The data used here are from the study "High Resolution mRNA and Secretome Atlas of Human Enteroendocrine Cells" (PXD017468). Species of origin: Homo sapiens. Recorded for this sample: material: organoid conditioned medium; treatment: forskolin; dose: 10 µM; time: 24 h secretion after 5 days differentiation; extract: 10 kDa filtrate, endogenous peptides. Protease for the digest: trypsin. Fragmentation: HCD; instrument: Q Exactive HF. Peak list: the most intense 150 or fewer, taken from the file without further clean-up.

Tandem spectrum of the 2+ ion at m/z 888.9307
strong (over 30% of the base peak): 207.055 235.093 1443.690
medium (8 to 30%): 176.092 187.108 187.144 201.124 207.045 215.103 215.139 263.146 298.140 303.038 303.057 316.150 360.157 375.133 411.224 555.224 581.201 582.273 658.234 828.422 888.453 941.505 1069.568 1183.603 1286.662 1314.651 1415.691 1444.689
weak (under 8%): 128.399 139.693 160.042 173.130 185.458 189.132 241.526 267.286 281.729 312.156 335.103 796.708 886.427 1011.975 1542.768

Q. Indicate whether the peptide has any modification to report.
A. Nope.

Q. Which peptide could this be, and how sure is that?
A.
1) DVTLENRLQNMEVTD (0.99)

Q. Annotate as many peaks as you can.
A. 235.093 -> y2 +TD, 215.103 -> b2 +DV, 316.150 -> b3 +T, 828.422 -> b7, 941.505 -> b8 +L, 1069.568 -> b9 +Q, 1183.603 -> b10 +N, 1314.651 -> b11 +M, 1443.690 -> b12 +E, 1542.768 -> b13 +V, 298.140 -> b3-H2O, 411.224 -> b4-H2O, 187.108 -> a2, 1286.662 -> a11, 1415.691 -> a12, 360.157 -> int MEV, 375.133 -> int NME, 1444.689 -> b12 isotope

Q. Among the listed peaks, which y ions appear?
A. y2.

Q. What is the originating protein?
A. Serine--tRNA ligase, cytoplasmic (SARS1, P49591), residues 499 to 513.